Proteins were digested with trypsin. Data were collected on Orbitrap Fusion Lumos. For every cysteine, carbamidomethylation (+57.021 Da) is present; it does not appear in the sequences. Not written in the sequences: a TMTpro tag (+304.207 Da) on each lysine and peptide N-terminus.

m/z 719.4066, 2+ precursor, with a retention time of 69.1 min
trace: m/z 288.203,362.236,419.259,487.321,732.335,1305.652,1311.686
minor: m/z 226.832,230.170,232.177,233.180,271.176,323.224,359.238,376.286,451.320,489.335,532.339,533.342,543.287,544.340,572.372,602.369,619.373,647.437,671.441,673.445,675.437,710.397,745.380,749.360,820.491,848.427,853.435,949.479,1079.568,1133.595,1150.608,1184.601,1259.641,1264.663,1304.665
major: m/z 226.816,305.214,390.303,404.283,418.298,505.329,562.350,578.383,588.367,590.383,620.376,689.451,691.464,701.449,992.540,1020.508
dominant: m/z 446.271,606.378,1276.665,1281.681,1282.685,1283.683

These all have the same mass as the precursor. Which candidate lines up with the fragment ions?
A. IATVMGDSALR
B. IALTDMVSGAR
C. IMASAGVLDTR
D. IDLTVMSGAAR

Candidate A, IATVMGDSALR.

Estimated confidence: confident
Peak identities: 271.18: y2-NH3, 288.20: y2, 305.21: tag ion, 359.24: y3, 390.30: a1, 418.30: b1, 446.27: y4, 489.34: b2, 543.29: y5-H2O, 572.37: b3-H2O, 590.38: b3, 671.44: b4-H2O, 689.45: b4, 710.40: precursor-H2O^2, 732.34: y7-NH3, 749.36: y7, 820.49: b5, 848.43: y8, 949.48: y9, 992.54: b7, 1020.51: y10, 1079.57: b8, 1150.61: b9